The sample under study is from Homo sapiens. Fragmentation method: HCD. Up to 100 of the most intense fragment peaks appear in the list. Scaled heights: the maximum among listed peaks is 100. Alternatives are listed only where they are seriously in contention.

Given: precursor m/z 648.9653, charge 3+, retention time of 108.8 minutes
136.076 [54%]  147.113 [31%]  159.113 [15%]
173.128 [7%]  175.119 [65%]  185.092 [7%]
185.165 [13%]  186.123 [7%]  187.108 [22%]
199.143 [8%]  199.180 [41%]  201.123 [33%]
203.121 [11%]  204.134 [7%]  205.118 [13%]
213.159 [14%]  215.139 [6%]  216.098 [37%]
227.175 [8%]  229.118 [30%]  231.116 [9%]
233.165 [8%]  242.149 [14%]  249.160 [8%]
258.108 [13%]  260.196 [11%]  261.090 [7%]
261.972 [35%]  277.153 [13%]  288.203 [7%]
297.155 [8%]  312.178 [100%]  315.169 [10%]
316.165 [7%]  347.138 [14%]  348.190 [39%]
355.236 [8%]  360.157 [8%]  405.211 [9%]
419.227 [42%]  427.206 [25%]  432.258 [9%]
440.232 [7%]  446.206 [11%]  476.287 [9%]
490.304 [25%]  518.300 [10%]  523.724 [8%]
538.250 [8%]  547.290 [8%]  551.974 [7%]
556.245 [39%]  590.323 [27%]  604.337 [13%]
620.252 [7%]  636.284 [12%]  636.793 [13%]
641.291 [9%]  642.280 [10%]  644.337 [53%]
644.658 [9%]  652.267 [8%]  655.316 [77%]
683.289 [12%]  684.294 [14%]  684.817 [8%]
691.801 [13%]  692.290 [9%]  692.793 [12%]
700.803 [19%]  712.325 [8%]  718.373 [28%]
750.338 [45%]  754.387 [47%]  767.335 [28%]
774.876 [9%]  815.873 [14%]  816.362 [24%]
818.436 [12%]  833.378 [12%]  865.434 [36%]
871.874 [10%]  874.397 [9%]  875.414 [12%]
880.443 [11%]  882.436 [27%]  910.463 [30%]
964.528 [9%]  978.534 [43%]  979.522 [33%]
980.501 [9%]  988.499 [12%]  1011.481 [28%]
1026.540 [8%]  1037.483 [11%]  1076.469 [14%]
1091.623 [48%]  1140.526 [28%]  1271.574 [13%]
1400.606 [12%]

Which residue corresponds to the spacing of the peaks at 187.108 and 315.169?
Here the gap is 128.061, a match for glutamine (Q) with its residue mass of 128.059.

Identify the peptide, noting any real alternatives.
VSQMVEMEEQVVEDHR (prob. 99%)

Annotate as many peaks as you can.
159.113 a2, 175.119 y1, 187.108 b2, 297.155 b3-H2O, 312.178 y2, 315.169 b3, 347.138 internal SQM, 360.157 internal MVE, 427.206 y3, 446.206 b4, 556.245 y4, 636.284 y10 2+, 655.316 y5, 691.801 y11-H2O 2+, 692.290 y11-NH3 2+, 692.793 y11-NH3 2+ iso1, 700.803 y11 2+, 750.338 y12 2+, 754.387 y6, 815.873 y13 2+, 882.436 y7, 1011.481 y8, 1140.526 y9, 1271.574 y10, 1400.606 y11

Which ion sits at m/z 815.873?
m/z 815.873: y13 2+, the last 13 residues (MVEMEEQVVEDHR), charge 2+.

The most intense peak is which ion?
The signal at m/z 312.178 is annotated y2: the last 2 residues (HR), charge 1+.